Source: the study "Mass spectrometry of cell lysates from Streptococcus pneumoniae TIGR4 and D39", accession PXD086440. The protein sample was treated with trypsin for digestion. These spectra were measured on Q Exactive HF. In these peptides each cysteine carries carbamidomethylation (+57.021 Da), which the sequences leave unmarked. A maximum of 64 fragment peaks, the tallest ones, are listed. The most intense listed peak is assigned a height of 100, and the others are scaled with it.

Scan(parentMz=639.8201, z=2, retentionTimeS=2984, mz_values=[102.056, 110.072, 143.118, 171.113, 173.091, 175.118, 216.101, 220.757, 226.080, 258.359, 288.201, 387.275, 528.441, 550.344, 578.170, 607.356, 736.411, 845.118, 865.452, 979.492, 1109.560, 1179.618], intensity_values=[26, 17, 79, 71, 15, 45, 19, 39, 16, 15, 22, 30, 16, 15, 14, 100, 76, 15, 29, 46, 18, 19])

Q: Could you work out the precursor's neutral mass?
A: First m/z − 1.00728, then × 2: 1277.626 Da.

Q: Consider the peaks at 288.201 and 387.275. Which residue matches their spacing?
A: The gap amounts to 99.074; the matching residue is valine (V) at residue mass 99.068.

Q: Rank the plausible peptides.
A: VAENEEGYVLR (prob. 0.99)

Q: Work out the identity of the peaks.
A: 607.356 y5; 143.118 a2; 736.411 y6; 171.113 b2; 979.492 y8; 175.118 y1; 387.275 y3; 865.452 y7; 102.056 imm(E); 288.201 y2; 550.344 y4

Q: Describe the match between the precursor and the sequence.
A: m/z (calc) = 639.8199; error = +0.4 ppm.

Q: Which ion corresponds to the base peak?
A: At m/z 607.356 the ion is y5, which denotes the last 5 residues (GYVLR), charge 1+.

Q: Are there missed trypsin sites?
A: None present.

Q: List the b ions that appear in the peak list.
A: b2.